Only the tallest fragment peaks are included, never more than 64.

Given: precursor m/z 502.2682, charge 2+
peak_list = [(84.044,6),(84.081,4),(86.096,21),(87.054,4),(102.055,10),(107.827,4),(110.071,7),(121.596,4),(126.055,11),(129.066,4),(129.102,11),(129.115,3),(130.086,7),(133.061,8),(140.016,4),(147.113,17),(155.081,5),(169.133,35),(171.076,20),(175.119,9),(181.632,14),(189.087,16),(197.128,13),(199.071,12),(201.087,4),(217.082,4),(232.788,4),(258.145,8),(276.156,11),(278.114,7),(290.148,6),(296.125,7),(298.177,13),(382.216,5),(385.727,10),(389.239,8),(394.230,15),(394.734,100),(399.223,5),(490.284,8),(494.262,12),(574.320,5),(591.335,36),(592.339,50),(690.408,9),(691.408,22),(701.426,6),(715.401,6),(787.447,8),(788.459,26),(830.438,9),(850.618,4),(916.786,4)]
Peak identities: 84.044 (immonium E-H2O); 84.081 (immonium K-NH3); 86.096 (immonium L/I); 102.055 (a1); 129.102 (y1-H2O); 130.086 (y1-NH3); 147.113 (y1); 189.087 (a2); 199.071 (b2-H2O); 217.082 (b2); 258.145 (y2-H2O); 276.156 (y2); 296.125 (b3-H2O); 298.177 (internal PVT); 389.239 (y3); 394.230 (y7++); 399.223 (internal PVTT); 490.284 (y4); 591.335 (y5); 690.408 (y6); 787.447 (y7)
Call: ESPVTTIEK
Assignment confidence: 99%
Mods: none | Molecular formula: C43H74N10O17 | Mass error: -1.5 ppm | Peptide ends: one end was not made by the enzyme | Residues whose order the peaks leave open: E1-S2

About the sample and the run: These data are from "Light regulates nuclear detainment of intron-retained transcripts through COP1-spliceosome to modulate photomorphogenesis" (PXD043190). Organism: Arabidopsis thaliana. Experimental condition: genotype: DCS1 overexpression (YFP tag); treatment: immunoprecipitation bait DCS1 (YFP tag). The enzyme used for digestion was trypsin. Fragment spectra were generated by HCD and measured on Orbitrap Fusion.